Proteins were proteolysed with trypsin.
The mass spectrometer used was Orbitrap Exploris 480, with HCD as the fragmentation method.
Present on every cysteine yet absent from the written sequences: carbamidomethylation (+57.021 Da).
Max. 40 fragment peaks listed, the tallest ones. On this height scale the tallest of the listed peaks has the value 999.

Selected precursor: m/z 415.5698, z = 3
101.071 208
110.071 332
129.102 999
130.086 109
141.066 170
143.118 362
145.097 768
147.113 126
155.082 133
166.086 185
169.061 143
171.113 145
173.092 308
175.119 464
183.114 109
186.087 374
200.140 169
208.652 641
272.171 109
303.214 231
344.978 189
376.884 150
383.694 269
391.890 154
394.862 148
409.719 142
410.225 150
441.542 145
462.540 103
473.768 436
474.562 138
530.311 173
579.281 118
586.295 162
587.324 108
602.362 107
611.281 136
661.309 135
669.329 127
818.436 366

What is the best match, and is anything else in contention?
ANIKSEADIKR 0.99

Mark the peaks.
169.061: b2-NH3
175.119: y1
186.087: b2
200.140: y3-NH3++
208.652: y3++
303.214: y2
391.890: y10+++
409.719: y7++
410.225: y7++ 13C
473.768: y8++
530.311: y9++
602.362: y5
818.436: y7